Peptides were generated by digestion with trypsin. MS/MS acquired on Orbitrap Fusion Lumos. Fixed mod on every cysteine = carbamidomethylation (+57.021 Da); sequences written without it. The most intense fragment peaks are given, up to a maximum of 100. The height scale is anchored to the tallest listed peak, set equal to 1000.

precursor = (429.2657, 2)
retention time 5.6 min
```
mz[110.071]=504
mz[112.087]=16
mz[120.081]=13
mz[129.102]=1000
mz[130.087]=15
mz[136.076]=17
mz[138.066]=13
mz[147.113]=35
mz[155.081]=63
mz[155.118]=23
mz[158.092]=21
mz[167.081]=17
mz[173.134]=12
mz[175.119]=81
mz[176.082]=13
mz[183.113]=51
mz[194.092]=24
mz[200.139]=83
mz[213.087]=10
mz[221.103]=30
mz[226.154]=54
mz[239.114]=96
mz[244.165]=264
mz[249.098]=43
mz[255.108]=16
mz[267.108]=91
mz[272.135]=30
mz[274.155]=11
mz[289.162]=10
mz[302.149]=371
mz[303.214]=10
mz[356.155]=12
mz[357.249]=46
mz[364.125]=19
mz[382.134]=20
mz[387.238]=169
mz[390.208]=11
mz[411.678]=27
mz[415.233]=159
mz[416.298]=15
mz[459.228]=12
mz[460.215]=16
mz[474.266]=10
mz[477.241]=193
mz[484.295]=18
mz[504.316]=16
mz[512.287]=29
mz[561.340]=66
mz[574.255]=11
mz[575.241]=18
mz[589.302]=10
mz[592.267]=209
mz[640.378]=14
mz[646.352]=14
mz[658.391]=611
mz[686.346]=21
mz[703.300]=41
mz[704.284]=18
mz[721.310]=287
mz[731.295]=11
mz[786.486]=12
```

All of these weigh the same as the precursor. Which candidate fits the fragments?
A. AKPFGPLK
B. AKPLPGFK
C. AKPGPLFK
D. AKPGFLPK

D, sequence AKPGFLPK. Matching b and y ions: 6 for A, 5 for B, 6 for C and 8 for D.

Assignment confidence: 0.99
Fragment matches: 120.081 imm. F, 129.102 y1-H2O, 130.087 y1-NH3, 147.113 y1, 183.113 b2-NH3, 200.139 b2, 226.154 y2-H2O, 244.165 y2, 302.149 int PGF, 357.249 y3, 415.233 int PGFL, 504.316 y4, 512.287 int PGFLP, 561.340 y5, 658.391 y6, 786.486 y7